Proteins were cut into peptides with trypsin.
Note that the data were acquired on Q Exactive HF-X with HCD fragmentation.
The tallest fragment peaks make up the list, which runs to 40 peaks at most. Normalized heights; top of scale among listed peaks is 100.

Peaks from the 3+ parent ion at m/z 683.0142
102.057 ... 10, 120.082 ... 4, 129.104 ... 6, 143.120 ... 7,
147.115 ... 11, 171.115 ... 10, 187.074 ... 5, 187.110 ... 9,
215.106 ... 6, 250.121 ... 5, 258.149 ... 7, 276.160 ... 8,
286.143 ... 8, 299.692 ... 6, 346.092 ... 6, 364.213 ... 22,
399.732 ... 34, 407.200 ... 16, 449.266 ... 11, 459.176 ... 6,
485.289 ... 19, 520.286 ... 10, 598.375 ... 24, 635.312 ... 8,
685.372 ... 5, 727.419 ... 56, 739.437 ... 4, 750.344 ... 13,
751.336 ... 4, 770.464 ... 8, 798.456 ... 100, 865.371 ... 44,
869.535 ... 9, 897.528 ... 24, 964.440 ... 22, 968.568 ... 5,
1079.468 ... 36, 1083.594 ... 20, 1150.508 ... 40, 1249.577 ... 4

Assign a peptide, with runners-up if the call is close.
- RNTLIEAVADVDDDLMEK | 0.99

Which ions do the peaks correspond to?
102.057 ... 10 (imm(E)), 120.082 ... 4 (?), 129.104 ... 6 (y1-18), 143.120 ... 7 (int(AV-28)),
147.115 ... 11 (y1), 171.115 ... 10 (int(AV)), 187.074 ... 5 (int(AD)), 187.110 ... 9 (int(DV-28)),
215.106 ... 6 (int(DV)), 250.121 ... 5 (?), 258.149 ... 7 (y2-18), 276.160 ... 8 (y2),
286.143 ... 8 (int(VAD)), 299.692 ... 6 (b5^2), 346.092 ... 6 (int(DDD)), 364.213 ... 22 (b6^2),
399.732 ... 34 (b7^2), 407.200 ... 16 (y3), 449.266 ... 11 (b8^2), 459.176 ... 6 (int(DDDL)),
485.289 ... 19 (b4), 520.286 ... 10 (y4), 598.375 ... 24 (b5), 635.312 ... 8 (y5),
685.372 ... 5 (?), 727.419 ... 56 (b6), 739.437 ... 4 (?), 750.344 ... 13 (y6),
751.336 ... 4 (?), 770.464 ... 8 (a7), 798.456 ... 100 (b7), 865.371 ... 44 (y7),
869.535 ... 9 (a8), 897.528 ... 24 (b8), 964.440 ... 22 (y8), 968.568 ... 5 (b9),
1079.468 ... 36 (y9), 1083.594 ... 20 (b10), 1150.508 ... 40 (y10), 1249.577 ... 4 (y11)

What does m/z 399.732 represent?
m/z 399.732, ion b7^2, the first 7 residues (RNTLIEA), charge 2+.

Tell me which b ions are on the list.
b4, b5, b6, b7, b8, b9 and b10.

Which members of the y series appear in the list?
y1, y2, y3, y4, y5, y6, y7, y8, y9, y10 and y11.